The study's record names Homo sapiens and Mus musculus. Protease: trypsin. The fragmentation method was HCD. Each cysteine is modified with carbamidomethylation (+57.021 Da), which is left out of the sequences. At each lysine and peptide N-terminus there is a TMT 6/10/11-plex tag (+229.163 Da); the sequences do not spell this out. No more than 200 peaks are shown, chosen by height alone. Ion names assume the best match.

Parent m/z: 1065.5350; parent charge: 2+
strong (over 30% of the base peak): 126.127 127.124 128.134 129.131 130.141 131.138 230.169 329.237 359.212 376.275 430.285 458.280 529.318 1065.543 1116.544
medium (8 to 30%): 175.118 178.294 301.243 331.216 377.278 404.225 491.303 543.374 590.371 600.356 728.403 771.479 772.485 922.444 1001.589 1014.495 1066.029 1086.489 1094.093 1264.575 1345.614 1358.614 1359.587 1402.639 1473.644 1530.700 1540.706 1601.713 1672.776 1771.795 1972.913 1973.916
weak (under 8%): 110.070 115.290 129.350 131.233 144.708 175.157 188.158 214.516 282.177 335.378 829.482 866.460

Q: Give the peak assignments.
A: 175.118 = y1 +R; 404.225 = y3 +TQ; 866.460 = y7; 1116.544 = y9 +YS; 1345.614 = y11 +ND; 1402.639 = y12 +G; 1530.700 = y13 +Q; 1601.713 = y14 +A; 1672.776 = y15 +A; 359.212 = b1 +E; 458.280 = b2 +V; 529.318 = b3 +A; 600.356 = b4 +A; 728.403 = b5 +Q; 1014.495 = b8 +GND; 1264.575 = b10 +YS; 331.216 = a1; 430.285 = a2; 230.169 = cleaved tag; 126.127 = tag reporter; 127.124 = tag reporter; 128.134 = tag reporter; 129.131 = tag reporter; 130.141 = tag reporter; 131.138 = tag reporter

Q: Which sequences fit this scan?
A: EVAAQGNDYSMAFLTQR
Probability correct: 90%
Likely co-fragmented peptide: VTLLDGSEYGCDVDK, charge 2, m/z 1065.05; its peaks: 376.275 = y1; 491.303 = y2; 590.371 = y3; 771.479 = b5; 922.444 = y6; 1358.614 = y10